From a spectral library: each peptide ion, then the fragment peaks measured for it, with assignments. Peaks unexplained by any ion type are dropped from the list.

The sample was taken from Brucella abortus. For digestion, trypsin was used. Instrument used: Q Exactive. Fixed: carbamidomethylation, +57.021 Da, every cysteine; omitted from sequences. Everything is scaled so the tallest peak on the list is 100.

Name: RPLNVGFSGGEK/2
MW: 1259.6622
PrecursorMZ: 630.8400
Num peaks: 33
120.081 15 immonium F
129.103 77 y1-H2O
130.087 67 y1-NH3
147.113 100 y1
187.072 5 int(GE)
258.145 26 y2-H2O
276.158 8 y2
333.179 24 y3
367.245 6 b3
390.199 31 y4
477.233 34 y5
481.288 15 b4
552.363 7 a5
580.357 9 b5
621.837 53 precursor-H2O^2
622.330 56 precursor-NH3^2
624.301 9 y6
637.373 29 b6
681.318 19 y7
756.452 24 a7
784.445 34 b7
843.489 8 a8
871.481 26 b8
894.438 5 y9
900.507 8 a9
928.498 22 b9
957.529 18 a10
968.513 6 b10-NH3
985.524 55 b10
1086.566 66 y11-H2O
1097.550 9 b11-NH3
1104.574 32 y11
1114.570 93 b11
Confidence: 99%

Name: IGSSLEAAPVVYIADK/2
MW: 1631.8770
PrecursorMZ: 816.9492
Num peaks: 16
129.102 5 y1-H2O
258.145 6 b3
296.198 18 int(PVV)
300.156 5 int(IAD)
333.178 16 y3
446.260 17 y4
459.259 14 int(PVVY)
609.324 25 y5
643.384 7 int(PVVYIA)
708.394 14 y6
886.503 6 y8-H2O
904.517 86 y8
975.557 46 y9
1046.592 61 y10
1157.632 5 y11-H2O
1175.616 100 y11
Confidence: 99%